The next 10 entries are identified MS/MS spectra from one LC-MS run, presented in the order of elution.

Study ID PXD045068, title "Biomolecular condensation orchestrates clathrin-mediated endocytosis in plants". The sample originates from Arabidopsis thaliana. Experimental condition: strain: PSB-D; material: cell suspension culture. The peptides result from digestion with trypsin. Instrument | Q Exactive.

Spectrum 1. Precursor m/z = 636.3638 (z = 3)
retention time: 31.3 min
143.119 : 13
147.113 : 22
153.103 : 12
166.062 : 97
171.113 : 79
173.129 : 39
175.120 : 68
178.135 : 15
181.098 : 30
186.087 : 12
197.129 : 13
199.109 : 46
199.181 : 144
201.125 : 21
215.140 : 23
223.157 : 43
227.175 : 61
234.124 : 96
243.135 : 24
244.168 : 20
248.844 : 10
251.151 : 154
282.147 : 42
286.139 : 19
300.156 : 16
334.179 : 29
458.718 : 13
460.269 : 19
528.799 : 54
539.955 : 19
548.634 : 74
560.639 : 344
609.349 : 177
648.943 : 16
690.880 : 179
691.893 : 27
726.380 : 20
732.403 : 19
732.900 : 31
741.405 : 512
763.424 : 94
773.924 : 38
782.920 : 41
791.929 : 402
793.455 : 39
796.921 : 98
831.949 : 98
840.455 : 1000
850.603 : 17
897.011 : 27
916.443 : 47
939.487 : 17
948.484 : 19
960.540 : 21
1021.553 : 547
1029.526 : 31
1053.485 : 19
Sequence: ILPTTYGQLRPPLGSHR selected as M+1
Confidence: firm
Marked peaks:
y1 175.120
y7 763.424
y8^2+ 460.269
y11^2+ 609.349
y12^2+ 690.880
y13^2+ 741.405
y14^2+ 791.929
y15^2+ 840.455
y15^3+ 560.639
b2 227.175
y13-H2O^2+ 732.403
y14-H2O^2+ 782.920
y15-NH3^2+ 831.949
a2 199.181
internal LG-CO 143.119
internal LG 171.113
internal PT-H2O 181.098
internal GQ 186.087
internal PT 199.109
internal PTT-H2O 282.147
internal PTT 300.156
y13-H2O^2+ isotope 732.900

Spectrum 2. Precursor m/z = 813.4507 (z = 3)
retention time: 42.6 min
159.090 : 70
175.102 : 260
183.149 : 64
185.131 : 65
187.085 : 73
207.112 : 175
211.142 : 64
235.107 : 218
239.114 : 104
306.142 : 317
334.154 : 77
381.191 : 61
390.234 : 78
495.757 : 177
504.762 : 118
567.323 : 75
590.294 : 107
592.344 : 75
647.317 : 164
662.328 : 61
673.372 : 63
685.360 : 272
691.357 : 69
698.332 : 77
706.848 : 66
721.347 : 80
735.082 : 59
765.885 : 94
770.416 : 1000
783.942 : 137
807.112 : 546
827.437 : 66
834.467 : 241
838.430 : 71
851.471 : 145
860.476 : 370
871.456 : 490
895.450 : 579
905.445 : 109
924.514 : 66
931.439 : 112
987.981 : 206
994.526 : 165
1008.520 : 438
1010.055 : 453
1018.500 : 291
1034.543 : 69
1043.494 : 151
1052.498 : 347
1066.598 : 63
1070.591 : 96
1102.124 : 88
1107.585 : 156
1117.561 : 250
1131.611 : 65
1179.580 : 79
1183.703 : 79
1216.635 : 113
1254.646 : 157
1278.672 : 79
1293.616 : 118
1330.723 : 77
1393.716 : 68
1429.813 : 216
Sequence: SFAIGNKPLAALFVHTPAGELQR selected as M+1
Confidence: firm
Marked peaks:
y6 673.372
y7 770.416
y8 871.456
y9 1008.520
y9^2+ 504.762
y10 1107.585
y11 1254.646
y16^2+ 860.476
y17^2+ 924.514
y19^2+ 1010.055
y20^2+ 1066.598
y21^2+ 1102.124
y21^3+ 735.082
b2 235.107
b3 306.142
b6 590.294
b11 1070.591
b12 1183.703
b12^2+ 592.344
b14 1429.813
b15^2+ 783.942
b16^2+ 834.467
y9-H2O^2+ 495.757
y16-H2O^2+ 851.471
a2 207.112
precursor-H2O^3+ 807.112
internal PL-CO 183.149
internal PL 211.142
internal HT 239.114

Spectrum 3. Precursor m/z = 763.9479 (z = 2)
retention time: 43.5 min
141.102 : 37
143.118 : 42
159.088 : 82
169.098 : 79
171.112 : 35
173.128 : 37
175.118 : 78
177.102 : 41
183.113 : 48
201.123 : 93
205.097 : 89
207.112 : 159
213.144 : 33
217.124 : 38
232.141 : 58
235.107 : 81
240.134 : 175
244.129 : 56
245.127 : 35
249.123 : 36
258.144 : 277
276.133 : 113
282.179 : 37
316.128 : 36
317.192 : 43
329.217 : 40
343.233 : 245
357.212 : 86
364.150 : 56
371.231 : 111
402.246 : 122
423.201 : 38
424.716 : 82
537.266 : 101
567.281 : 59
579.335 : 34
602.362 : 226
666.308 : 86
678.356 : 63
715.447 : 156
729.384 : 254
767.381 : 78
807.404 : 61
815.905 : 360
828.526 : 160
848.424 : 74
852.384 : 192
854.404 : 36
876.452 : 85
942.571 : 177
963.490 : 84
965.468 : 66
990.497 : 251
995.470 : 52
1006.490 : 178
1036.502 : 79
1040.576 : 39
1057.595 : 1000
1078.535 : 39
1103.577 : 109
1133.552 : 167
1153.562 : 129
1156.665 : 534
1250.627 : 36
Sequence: LSGLVN(deam)NLISIGLGR
Confidence: firm
Marked peaks:
y1 175.118
y2 232.141
y4 402.246
y6 602.362
y7 715.447
y8 828.526
y9 942.571
y10 1057.595
y11 1156.665
b2 201.123
b3 258.144
b4 371.231
y10-NH3 1040.576
b2-H2O 183.113
b3-H2O 240.134
a2 173.128
a4 343.233
internal GL-CO 143.118
internal GL 171.112
internal SGLV 357.212

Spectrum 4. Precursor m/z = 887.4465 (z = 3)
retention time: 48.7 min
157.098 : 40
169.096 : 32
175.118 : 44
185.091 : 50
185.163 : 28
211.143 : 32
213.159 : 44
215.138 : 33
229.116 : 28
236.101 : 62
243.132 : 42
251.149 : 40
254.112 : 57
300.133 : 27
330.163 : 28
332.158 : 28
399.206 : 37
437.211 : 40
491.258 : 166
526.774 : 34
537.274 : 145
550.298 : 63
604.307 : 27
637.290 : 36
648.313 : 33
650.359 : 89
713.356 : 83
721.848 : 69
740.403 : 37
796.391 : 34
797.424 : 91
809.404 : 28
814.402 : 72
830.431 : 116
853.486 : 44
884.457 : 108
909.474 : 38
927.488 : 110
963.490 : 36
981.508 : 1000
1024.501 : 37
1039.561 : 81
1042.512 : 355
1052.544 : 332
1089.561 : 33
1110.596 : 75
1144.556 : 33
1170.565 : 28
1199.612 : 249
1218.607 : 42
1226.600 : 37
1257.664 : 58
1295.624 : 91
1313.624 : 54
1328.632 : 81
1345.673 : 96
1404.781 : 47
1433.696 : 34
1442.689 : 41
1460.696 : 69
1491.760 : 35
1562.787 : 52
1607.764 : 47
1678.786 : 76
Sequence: LHGEIYTLDPSSFFAPSFLGAFSR selected as M+1
Confidence: firm
Marked peaks:
y1 175.118
y5 537.274
y6 650.359
y7 797.424
y8 884.457
y9 981.508
y9^2+ 491.258
y10 1052.544
y10^2+ 526.774
y11 1199.612
y15^2+ 809.404
b2 251.149
b4 437.211
b5 550.298
b6 713.356
b7 814.402
b8 927.488
b9 1042.512
b11 1226.600
b12 1313.624
b13 1460.696
b14 1607.764
b15 1678.786
y9-H2O 963.490
b7-H2O 796.391
b8-H2O 909.474
b9-H2O 1024.501
b12-H2O 1295.624
b12-H2O^2+ 648.313
b13-H2O 1442.689
b13-H2O^2+ 721.848
internal AP 169.096
internal PS 185.091
internal TL 215.138
internal LD 229.116
internal EI 243.132
internal TLD 330.163
internal PSF 332.158
internal PSSFFA 637.290

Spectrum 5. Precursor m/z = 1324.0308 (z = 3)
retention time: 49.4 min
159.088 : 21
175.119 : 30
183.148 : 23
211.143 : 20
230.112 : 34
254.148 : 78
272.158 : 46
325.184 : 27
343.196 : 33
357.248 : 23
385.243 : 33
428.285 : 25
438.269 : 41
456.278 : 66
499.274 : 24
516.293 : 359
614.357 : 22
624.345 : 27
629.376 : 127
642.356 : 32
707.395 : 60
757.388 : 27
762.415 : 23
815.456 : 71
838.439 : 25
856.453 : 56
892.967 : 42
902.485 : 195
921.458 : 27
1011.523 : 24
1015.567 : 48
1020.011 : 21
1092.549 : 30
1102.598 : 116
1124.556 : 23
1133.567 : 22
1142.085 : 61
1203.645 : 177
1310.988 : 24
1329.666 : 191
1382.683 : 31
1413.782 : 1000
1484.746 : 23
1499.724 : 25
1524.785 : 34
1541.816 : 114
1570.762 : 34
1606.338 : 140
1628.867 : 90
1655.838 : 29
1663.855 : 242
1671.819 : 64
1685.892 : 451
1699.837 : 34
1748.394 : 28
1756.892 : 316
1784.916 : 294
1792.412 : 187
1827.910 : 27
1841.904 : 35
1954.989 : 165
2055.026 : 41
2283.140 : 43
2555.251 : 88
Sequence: GTLLAWDVSTERPNMIGITQVGSQPITSISWLPMLR selected as M+2
Confidence: firm
Marked peaks:
y1 175.119
y4 516.293
y5 629.376
y6 815.456
y7 902.485
y8 1015.567
y9 1102.598
y10 1203.645
y12 1413.782
y12^2+ 707.395
y14 1628.867
y15 1685.892
y29^2+ 1606.338
y30^2+ 1663.855
y31^2+ 1756.892
y32^2+ 1792.412
b3 272.158
b4 385.243
b5 456.278
b6 642.356
b7 757.388
b8 856.453
b12 1329.666
b15 1671.819
b17 1841.904
b17^2+ 921.458
b18 1954.989
b20^2+ 1092.549
b21 2283.140
b21^2+ 1142.085
b24 2555.251
y13-H2O^2+ 762.415
y31-NH3^2+ 1748.394
b3-H2O 254.148
b5-H2O 438.269
b6-H2O 624.345
b8-H2O 838.439
b19-NH3^2+ 1020.011
b21-NH3^2+ 1133.567
b29-H2O^2+ 1524.785
a4 357.248
a5 428.285
a6 614.357
internal PI-CO 183.148
internal PI 211.143
internal TQ 230.112
internal ITQ-H2O 325.184
internal ITQ 343.196
imm(W) 159.088

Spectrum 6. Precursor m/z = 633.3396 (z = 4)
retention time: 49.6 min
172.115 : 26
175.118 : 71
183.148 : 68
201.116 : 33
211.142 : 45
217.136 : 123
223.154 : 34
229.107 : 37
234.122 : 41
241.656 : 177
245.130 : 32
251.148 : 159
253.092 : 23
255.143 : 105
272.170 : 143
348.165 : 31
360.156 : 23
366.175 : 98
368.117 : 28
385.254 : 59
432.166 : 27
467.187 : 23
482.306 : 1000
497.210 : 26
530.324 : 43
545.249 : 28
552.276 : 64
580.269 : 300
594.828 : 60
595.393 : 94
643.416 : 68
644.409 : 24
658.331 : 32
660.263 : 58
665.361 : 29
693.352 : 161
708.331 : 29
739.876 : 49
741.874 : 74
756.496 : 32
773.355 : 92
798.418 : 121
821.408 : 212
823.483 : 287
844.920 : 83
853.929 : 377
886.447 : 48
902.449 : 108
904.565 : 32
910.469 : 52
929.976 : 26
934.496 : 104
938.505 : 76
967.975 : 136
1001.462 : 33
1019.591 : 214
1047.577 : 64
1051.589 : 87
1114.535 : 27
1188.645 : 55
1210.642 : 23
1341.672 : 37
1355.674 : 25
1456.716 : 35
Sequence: LHDDVLQILYMHLDPMLPLPR selected as M+1
Confidence: firm
Marked peaks:
y1 175.118
y2 272.170
y3 385.254
y4 482.306
y4^2+ 241.656
y5 595.393
y7 823.483
y8 938.505
y9 1051.589
y10 1188.645
y10^2+ 594.828
y12^2+ 741.874
y13^2+ 798.418
b2 251.148
b3 366.175
b5 580.269
b6 693.352
b7 821.408
b8 934.496
b9 1047.577
b10 1210.642
b11 1341.672
b12^2+ 739.876
b14^2+ 853.929
b15^2+ 902.449
b16^2+ 967.975
y2-NH3 255.143
y15-NH3^2+ 910.469
b3-H2O 348.165
b14-H2O^2+ 844.920
a2 223.154
a5 552.276
a6 665.361
internal LP-CO 183.148
internal LP 211.142
internal ML-CO 217.136
internal ML 245.130
internal HD 253.092
internal HDD 368.117
internal YMH 432.166
internal HDDV 467.187
internal LYMH 545.249

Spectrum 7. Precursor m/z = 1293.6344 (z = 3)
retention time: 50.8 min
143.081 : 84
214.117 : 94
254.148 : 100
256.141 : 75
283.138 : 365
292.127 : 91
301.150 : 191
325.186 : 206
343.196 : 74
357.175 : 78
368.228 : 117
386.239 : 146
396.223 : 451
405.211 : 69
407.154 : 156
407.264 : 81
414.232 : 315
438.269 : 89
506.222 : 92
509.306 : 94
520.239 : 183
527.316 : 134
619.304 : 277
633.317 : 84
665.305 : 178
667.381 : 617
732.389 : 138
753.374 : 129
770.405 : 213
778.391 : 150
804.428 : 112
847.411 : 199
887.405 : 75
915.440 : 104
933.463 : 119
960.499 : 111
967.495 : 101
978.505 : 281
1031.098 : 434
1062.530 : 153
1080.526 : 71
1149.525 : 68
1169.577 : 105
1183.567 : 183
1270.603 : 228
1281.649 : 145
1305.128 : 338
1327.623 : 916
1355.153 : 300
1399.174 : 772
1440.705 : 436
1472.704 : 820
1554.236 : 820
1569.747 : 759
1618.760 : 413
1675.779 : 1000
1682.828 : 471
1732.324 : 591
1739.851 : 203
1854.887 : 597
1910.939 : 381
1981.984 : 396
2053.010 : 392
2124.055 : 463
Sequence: AAASIINEYFSTGDVDVAAADLIELGSSEYHPYFIK selected as M+2
Confidence: firm
Marked peaks:
y3 407.264
y5 667.381
y6 804.428
y7 967.495
y9 1183.567
y10 1270.603
y11 1327.623
y12 1440.705
y13 1569.747
y14 1682.828
y16 1910.939
y17 1981.984
y18 2053.010
y19 2124.055
y19^2+ 1062.530
y21^2+ 1169.577
y24^2+ 1305.128
y26^2+ 1399.174
y27^2+ 1472.704
y28^2+ 1554.236
y29^2+ 1618.760
y30^2+ 1675.779
y31^2+ 1732.324
b2 143.081
b3 214.117
b4 301.150
b5 414.232
b6 527.316
b8 770.405
b9 933.463
b10 1080.526
b4-H2O 283.138
b5-H2O 396.223
b6-H2O 509.306
b8-NH3 753.374
a5 386.239
internal AASI 343.196
internal INE 357.175
internal NEY 407.154
internal INEY 520.239

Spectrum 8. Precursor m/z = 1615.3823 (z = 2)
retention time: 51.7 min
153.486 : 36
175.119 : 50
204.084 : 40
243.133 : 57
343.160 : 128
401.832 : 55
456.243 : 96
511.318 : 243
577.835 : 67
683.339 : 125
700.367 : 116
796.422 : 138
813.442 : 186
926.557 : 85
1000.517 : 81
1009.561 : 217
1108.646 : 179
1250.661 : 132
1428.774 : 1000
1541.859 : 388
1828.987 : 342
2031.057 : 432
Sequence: LNDLLMLLTVASDSTVLPTTYGELRPPLGK selected as M+2
Confidence: good
Marked peaks:
y5 511.318
y13 1428.774
y14 1541.859
y17 1828.987
y19 2031.057
b3 343.160
b4 456.243
b6 700.367
b7 813.442
b6-NH3 683.339
b7-NH3 796.422
b9-H2O 1009.561
b10-H2O 1108.646
internal EL 243.133

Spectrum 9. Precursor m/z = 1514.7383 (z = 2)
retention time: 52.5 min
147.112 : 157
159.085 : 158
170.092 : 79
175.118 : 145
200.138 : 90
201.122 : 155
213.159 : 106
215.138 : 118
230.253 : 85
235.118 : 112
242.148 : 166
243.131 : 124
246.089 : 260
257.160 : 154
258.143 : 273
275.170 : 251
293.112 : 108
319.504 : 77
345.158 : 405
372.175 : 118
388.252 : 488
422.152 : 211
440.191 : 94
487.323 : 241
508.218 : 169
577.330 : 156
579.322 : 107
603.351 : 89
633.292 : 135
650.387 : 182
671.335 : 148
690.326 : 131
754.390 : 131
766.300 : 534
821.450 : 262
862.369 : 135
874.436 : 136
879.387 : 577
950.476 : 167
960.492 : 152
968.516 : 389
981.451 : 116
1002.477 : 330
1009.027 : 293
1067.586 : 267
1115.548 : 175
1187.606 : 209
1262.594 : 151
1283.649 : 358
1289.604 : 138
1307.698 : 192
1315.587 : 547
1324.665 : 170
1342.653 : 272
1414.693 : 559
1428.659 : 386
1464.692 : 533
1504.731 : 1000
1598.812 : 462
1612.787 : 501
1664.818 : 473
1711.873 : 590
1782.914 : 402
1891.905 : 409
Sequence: NMVYEEIMPHALALMTDVFGNYVIQK selected as M+2
Confidence: firm
Marked peaks:
y1 147.112
y2 275.170
y3 388.252
y4 487.323
y5 650.387
y7 821.450
y8 968.516
y9 1067.586
y11 1283.649
y12 1414.693
y14 1598.812
y15 1711.873
y16 1782.914
y17^2+ 960.492
y18^2+ 1009.027
b2 246.089
b3 345.158
b4 508.218
b6 766.300
b7 879.387
b11 1315.587
b12 1428.659
b14 1612.787
y2-H2O 257.160
y2-NH3 258.143
b7-NH3 862.369
precursor-H2O^2+ 1504.731
internal VI 213.159
internal EI-CO 215.138
internal PH 235.118
internal IQ 242.148
internal EI 243.131
internal YE 293.112
internal EEI 372.175
internal YEE 422.152

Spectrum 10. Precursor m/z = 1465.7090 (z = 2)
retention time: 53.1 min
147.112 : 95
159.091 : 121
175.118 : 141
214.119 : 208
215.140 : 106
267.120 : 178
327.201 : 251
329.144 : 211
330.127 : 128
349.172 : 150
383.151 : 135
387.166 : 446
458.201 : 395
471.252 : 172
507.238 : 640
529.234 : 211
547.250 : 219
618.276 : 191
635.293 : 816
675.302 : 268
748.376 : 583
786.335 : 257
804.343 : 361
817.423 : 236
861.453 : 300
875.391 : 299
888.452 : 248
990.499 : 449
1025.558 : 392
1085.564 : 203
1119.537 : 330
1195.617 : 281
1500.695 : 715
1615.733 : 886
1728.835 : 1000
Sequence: EFQAAQEAINVIDSFFEELIQGTDSK selected as M+1
Confidence: good
Marked peaks:
y1 147.112
y3 349.172
y5 507.238
y6 635.293
y7 748.376
y8 861.453
y9 990.499
y10 1119.537
y13 1500.695
y14 1615.733
y15 1728.835
b5 547.250
b6 675.302
b7 804.343
b8 875.391
y6-NH3 618.276
b3-H2O 387.166
b4-H2O 458.201
b5-H2O 529.234
b7-H2O 786.335
internal NV 214.119
internal INV 327.201
internal AQE 329.144